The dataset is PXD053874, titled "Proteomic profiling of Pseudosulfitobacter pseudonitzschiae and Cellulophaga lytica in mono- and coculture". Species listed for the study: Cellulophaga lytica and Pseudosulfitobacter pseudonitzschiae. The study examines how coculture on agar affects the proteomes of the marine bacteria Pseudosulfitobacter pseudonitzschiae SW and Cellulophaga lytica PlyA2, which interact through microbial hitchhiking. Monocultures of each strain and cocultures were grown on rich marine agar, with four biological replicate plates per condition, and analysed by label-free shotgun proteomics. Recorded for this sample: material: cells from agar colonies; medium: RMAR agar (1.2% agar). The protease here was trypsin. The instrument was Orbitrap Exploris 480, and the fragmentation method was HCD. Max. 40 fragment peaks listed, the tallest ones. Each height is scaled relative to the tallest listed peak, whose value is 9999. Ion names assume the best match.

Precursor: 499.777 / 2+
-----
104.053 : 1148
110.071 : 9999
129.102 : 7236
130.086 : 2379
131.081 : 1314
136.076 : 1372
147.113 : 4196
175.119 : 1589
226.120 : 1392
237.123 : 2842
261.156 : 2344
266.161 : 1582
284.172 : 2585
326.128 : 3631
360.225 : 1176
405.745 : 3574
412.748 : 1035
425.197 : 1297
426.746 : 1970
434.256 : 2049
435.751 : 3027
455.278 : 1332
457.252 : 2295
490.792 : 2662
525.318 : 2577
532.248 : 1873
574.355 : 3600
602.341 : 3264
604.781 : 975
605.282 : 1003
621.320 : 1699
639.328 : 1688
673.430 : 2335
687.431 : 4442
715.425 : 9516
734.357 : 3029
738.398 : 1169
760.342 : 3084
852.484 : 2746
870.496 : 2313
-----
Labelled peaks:
mz,ion
110.071,H immonium
129.102,y(1)-H2O
147.113,y(1)
326.128,b(3)
574.355,y(5)
405.745,y(7) 2+
130.086,y(1)-NH3
261.156,y(2)
673.430,y(6)
434.256,y(8) 2+
621.320,b(6)-H2O
639.328,b(6)
425.197,b(4)
360.225,y(3)
738.398,b(7)
104.053,M immonium
Candidate sequences:
1. MGHVTIVNK | 0.99
Modified residues: none
Chemical formula: C43H75N13O12S
Calculated monoisotopic mass: 997.5379 Da
Share of listed intensity explained: 45%
Protein: N5-carboxyaminoimidazole ribonucleotide synthase (purK, F0REF8)
Position in protein: 355-363
Measured neutral mass: 997.539 Da
Order not shown by the fragments: T5-I6